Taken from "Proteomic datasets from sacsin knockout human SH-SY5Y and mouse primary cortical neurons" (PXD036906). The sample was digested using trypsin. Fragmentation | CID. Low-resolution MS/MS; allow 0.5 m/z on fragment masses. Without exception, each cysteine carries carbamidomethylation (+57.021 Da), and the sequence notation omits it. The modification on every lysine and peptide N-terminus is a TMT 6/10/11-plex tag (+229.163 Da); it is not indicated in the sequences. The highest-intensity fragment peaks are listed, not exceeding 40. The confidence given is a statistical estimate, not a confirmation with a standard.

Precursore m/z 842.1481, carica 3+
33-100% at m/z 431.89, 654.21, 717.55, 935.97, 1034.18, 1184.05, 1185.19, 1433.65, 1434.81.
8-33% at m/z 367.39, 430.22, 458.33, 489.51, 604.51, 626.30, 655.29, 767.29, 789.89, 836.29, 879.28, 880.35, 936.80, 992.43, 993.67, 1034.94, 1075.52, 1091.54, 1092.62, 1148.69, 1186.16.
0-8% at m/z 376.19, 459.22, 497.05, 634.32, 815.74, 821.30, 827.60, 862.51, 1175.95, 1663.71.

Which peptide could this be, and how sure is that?
PMPVPQLVPETEDEKK
Chance of being right: 0.99

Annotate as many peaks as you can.
* 367.39 = y2++
* 376.19 = y1+
* 430.22 = a2+
* 431.89 = y3++
* 458.33 = b2+
* 459.22 = b2+ M+1
* 489.51 = y4++
* 604.51 = y6++
* 626.30 = a4+
* 654.21 = b4+
* 655.29 = b4+ M+1
* 717.55 = y8++
* 767.29 = y9++
* 836.29 = precursor-H2O+++
* 862.51 = y3+
* 879.28 = b6+
* 880.35 = b6+ M+1
* 935.97 = y12++
* 992.43 = b7+
* 1034.18 = y14++
* 1075.52 = b15++
* 1091.54 = b8+
* 1433.65 = y8+

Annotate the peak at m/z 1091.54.
The ion observed at m/z 1091.54 is b8+. It represents the first 8 residues (PMPVPQLV), charge 1+.

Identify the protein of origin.
Cytosolic acyl coenzyme A thioester hydrolase (Acot7, Q91V12), residues 342 to 357.